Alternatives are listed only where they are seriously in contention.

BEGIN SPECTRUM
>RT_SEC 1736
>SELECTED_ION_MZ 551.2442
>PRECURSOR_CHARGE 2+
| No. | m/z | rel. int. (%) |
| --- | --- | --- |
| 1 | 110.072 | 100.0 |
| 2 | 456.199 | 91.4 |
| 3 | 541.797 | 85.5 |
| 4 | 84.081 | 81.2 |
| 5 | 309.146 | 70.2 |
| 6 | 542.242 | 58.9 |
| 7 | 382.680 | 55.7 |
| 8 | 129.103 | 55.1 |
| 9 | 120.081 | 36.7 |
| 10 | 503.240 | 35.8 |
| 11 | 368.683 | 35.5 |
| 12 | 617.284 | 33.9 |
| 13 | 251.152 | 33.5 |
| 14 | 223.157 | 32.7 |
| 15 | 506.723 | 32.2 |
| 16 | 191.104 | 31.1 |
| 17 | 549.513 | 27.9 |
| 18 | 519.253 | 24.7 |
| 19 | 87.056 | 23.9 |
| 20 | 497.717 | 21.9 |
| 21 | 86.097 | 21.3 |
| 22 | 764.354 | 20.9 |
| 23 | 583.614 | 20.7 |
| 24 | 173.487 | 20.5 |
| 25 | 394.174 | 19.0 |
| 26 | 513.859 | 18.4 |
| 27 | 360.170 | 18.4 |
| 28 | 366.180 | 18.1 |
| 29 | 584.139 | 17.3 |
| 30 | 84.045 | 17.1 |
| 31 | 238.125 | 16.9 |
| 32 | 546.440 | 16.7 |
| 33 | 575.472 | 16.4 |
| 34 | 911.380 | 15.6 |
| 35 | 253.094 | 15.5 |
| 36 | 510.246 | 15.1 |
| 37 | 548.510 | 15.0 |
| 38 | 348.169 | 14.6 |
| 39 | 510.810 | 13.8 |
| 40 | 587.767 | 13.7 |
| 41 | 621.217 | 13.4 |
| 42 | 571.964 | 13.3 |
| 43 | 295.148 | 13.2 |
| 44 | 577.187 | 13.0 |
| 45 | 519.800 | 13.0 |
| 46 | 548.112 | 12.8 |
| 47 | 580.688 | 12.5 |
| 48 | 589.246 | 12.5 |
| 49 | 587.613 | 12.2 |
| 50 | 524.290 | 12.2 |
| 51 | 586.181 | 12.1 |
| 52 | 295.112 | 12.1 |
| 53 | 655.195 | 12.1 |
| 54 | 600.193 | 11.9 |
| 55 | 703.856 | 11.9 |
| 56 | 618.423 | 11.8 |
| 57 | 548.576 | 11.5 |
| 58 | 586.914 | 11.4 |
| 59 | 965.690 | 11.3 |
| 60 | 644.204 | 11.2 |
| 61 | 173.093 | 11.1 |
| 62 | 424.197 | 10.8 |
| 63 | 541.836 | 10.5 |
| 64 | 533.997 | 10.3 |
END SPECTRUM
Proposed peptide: HLDHNFM(ox)TA
Match confidence: 0.99
Mass error: +2.6 ppm
Matched intensity: 48%
Cleavages seen: 7 of 8
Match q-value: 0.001
Order taken from the database: H1-L2
Ions assigned: 86.10: immonium L/I, 87.06: immonium N, 110.07: immonium H, 120.08: immonium F, 173.09: y2-H2O, 191.10: y2, 223.16: a2, 251.15: b2, 253.09: DH internal, 295.11: FM(ox) internal, 309.15: b5++, 348.17: b3-H2O, 366.18: b3, 382.68: b6++, 456.20: b7++, 497.72: b8-H2O++, 503.24: b4, 506.72: b8++, 542.24: precursor-H2O++, 617.28: b5, 764.35: b6

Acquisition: The sample originates from Homo sapiens. The sample: run type: fraction series; strain: SK-N-MC expressing HLA-A*02:01; material: cells; health: Ewing sarcoma; treatment: interferon gamma; dose: 100 IU/mL; time: 24 h; extract: HLA class I peptides (bb7.2 immunoprecipitation); fraction: 7. Sample preparation did not include digestion with a protease. Mass spectrometer Orbitrap Fusion, fragmentation HCD.